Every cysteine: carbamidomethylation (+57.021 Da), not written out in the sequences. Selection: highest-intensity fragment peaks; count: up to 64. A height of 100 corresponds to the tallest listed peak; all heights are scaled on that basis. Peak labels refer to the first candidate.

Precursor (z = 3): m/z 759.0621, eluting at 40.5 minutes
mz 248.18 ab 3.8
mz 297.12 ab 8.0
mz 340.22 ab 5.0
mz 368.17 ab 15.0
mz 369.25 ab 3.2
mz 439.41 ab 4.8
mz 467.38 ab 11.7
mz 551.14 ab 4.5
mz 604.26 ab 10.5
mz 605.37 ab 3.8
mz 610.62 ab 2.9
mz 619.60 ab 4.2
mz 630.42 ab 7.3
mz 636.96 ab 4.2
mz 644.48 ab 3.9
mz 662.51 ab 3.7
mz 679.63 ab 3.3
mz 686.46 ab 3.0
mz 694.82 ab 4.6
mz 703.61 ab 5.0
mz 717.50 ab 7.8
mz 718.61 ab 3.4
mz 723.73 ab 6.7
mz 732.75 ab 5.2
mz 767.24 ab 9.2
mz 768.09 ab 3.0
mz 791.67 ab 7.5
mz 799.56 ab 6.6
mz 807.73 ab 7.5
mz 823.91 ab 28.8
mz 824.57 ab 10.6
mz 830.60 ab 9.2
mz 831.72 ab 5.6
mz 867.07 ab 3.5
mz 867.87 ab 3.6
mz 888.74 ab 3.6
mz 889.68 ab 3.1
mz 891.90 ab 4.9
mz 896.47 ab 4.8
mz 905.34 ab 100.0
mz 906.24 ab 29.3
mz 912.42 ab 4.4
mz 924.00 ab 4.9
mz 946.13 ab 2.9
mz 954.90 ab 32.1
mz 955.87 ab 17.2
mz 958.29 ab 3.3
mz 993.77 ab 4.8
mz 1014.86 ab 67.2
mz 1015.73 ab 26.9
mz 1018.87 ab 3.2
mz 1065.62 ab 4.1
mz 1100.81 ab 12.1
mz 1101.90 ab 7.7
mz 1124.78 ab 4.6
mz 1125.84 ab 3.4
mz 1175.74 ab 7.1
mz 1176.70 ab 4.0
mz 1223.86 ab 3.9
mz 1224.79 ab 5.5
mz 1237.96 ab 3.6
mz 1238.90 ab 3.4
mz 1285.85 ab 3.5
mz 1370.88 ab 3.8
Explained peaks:
248.18: y2
297.12: b4
368.17: b5
369.25: b5 isotope
467.38: b6
619.60: y11++
630.42: b7
644.48: y6-H2O
662.51: y6
723.73: y13++
767.24: y14++
807.73: b16++
823.91: y15++
830.60: b9
831.72: b9 isotope
888.74: y8
905.34: y16++
954.90: y17++
1014.86: b20++
1018.87: y19++
1100.81: y10
1101.90: y10 isotope
1175.74: b12
1176.70: b12 isotope
1237.96: y11
1238.90: y11 isotope
First choice: (pyro)-QGAGAVYISAHHPDIISVLDTK, probability 99%
Chemical formula: C102H159N27O32 | Theoretical neutral mass: 2274.1644 Da | Precursor mass error: +0.0 ppm | Bond coverage: 12 of 21 | Measured neutral mass: 2274.164 Da | Order not shown by the fragments: Q1-A3, A10-H11, P13-D14, S17-D20, T21-K22

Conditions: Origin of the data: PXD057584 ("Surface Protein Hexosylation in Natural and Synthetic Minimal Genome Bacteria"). The study covers Mycoplasmoides genitalium G37 and Mycoplasma mycoides subsp. capri str. GM12. The study tests whether the surface protein hexosylation system, which uses hexoses cleaved from exogenous oligosaccharides, is conserved in minimal-genome mycoplasmas, including the synthetic minimal bacterium JCVI-Syn3A. Membrane-enriched proteins were digested and analysed by LC-MS/MS to find hexosylated peptides and sites. Conditions of this sample: strain: JCVI-Syn3A; material: membrane-enriched cell fraction; genotype: synthetic minimal genome; medium: SP4 medium with 3 mg/mL maltose; time: stationary phase; extract: trypsin/Lys-C digest, C18 cleanup. The proteins were cleaved with trypsin. The measurements were made on LTQ Orbitrap Velos Pro. Fragment masses are of low resolution, good to about 0.5 m/z.